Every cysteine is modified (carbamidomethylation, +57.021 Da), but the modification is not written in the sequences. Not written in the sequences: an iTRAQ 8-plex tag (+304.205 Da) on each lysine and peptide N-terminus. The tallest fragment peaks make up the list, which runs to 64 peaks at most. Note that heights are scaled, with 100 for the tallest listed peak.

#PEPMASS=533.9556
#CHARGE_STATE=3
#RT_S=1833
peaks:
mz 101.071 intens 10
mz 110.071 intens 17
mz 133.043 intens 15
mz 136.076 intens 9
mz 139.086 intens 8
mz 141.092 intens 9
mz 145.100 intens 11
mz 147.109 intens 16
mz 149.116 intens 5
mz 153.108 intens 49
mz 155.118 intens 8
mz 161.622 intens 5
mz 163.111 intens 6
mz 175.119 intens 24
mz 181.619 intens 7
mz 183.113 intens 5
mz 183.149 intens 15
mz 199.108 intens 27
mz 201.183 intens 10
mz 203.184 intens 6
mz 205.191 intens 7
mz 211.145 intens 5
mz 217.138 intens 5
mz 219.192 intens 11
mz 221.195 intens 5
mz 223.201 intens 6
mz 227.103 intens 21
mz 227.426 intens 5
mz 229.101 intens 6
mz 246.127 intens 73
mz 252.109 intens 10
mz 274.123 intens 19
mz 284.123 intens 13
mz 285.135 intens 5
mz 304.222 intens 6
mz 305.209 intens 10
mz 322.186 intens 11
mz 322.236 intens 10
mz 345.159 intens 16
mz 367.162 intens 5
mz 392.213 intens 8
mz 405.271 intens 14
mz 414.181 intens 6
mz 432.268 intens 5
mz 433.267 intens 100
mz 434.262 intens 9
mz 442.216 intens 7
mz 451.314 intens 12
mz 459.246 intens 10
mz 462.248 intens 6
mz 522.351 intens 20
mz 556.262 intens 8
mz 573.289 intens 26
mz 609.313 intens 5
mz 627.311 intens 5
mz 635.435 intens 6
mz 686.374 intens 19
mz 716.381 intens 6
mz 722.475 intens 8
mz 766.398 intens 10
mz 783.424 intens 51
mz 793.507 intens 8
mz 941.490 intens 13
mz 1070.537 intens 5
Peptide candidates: {"QPEGTPLNHFR": "99%"}
Modified residues: only the fixed ones
Molecular formula: C64[13C]7H110N21[15N]O20
Calculated monoisotopic mass: 1598.8472 Da
Precursor mass error: -1.4 ppm
Cleavages seen: 10 of 10
From protein: Enhancer of mRNA-decapping protein 4 (EDC4, A0A452EYW2)
Organism: Capra hircus
Measured neutral mass: 1598.845 Da
Residues the ladder does not order: none
Matched peaks:
- imm. Q, 101.071
- imm. H, 110.071
- y1, 175.119
- int. PEG, 284.123
- y2, 322.186
- y6++, 392.213
- a1, 405.271
- b1, 433.267
- y3-NH3, 442.216
- y3, 459.246
- y8-H2O++, 462.248
- y4-NH3, 556.262
- y4, 573.289
- int. PLNHF, 609.313
- y5, 686.374
- b4, 716.381
- y6-NH3, 766.398
- y6, 783.424
- y8, 941.490
- y9, 1070.537

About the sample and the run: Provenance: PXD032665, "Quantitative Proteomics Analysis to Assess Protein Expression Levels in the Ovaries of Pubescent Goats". Taxon: Capra hircus. Protease: trypsin. The experiment used Q Exactive HF as its mass spectrometer.